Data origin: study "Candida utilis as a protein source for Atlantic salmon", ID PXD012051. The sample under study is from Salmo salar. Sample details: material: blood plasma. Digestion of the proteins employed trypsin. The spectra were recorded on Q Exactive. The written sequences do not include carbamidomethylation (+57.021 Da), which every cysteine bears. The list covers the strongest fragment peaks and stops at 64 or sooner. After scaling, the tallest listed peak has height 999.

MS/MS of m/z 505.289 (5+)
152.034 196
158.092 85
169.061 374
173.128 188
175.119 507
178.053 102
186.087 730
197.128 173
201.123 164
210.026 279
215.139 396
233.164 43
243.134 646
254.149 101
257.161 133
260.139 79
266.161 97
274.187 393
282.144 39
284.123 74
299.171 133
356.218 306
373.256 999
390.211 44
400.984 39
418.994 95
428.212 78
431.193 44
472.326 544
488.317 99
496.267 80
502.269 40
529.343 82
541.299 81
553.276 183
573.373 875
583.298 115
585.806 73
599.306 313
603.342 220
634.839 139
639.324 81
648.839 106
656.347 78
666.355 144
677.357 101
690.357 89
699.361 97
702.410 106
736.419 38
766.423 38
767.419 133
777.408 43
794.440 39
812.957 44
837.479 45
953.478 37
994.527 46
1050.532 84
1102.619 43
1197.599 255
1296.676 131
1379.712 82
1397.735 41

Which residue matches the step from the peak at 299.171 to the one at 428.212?
They sit 129.041 apart, and that matches glutamate (E) (residue mass 129.043).

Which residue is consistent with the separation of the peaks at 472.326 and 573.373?
Gap of 101.047 observed, consistent with residue mass 101.048 for threonine (T).

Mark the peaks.
y_1 +R 175.119
y_2 +V 274.187
y_3 +V 373.256
y_4 +V 472.326
y_5 +T 573.373
y_10 1102.619
y_14++ 812.957
b_2 +GQ 186.087
b_3 +I 299.171
b_4 +E 428.212
b_5 +I 541.299
y_2-NH3 257.161
b_2-NH3 169.061
b_3-NH3 282.144
a_2 158.092
int(VT-CO) 173.128
int(VT) 201.123
int(IE-CO) 215.139
int(IE) 243.134
int(HK) 266.161
int(PAD) 284.123
int(IEI) 356.218
int(PADF) 431.193
int(PFKE) 502.269
int(PFKEH) 639.324
int(PFKEHK) 767.419

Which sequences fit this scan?
GQIEIIPFKEHKPADFVTVVVR
Certainty: confident, 99%

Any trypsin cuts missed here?
1 (after K9).

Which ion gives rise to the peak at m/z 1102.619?
m/z 1102.619 is identified as y_10, representing the last 10 residues (PADFVTVVVR), charge 1+.

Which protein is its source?
Complement C4 (LOC106612870, A0A1S3T028), residues 562 to 583.

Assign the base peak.
At m/z 373.256 the ion is y_3, which denotes the last 3 residues (VVR), charge 1+.